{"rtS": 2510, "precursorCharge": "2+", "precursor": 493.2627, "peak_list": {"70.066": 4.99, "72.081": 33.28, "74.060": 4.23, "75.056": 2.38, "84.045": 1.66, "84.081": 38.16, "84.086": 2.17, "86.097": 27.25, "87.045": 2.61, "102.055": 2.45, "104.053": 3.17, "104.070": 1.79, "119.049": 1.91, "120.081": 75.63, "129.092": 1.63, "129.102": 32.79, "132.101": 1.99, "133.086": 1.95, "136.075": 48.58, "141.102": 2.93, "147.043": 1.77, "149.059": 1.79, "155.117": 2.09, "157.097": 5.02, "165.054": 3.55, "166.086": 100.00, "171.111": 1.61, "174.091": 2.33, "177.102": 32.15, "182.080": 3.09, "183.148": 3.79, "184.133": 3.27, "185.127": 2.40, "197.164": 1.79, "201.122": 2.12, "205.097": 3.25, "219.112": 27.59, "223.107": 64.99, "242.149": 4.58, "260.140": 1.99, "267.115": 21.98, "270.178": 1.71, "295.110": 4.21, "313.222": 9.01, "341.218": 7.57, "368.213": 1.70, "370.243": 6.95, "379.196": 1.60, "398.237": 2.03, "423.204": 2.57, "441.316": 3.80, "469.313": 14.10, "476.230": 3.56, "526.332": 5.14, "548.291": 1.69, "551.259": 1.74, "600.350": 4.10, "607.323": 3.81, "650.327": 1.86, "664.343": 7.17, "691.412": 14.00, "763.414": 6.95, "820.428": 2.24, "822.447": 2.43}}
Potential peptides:
- YMKALGVGF (secure, 99%)
Theoretical neutral mass: 984.5103 Da | Explained intensity: 78% | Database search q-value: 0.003 | Protein match: Fatty acid-binding protein, brain (FABP7, O15540) | Position in protein: 20-28 | Protein's organism: Homo sapiens | Precursor neutral mass: 984.511 Da
Ion assignments: {"immonium V": 72.081, "immonium K-17": 84.081, "immonium L/I": 86.097, "immonium M": 104.053, "immonium F": 120.081, "int GV-28": 129.102, "immonium Y": 136.075, "int GV": 157.097, "y1": 166.086, "int LG": 171.111, "int AL": 185.127, "y2-18": 205.097, "y2": 223.107, "int ALG": 242.149, "int MK": 260.140, "a2": 267.115, "int LGV": 270.178, "b2": 295.110, "int KAL": 313.222, "int ALGV": 341.218, "int KALG": 370.243, "y4": 379.196, "b3": 423.204, "b4-18": 476.230, "b5": 607.323, "b6": 664.343, "y7": 691.412, "b7": 763.414, "b8": 820.428, "y8": 822.447}

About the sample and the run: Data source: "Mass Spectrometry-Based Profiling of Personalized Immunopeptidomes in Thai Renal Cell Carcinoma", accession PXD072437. This one is from Homo sapiens. Immunopeptidomes of renal cell carcinoma tumours from 13 patients were profiled to find tumour-specific HLA class I ligands and neoantigens. Patient exome sequencing gave personalised protein databases. Peptides were identified by database search and de novo sequencing, and each tumour's peptides were fractionated and run as a fraction series. These peptides were analyzed without prior protease digestion. Data acquired on Q Exactive HF.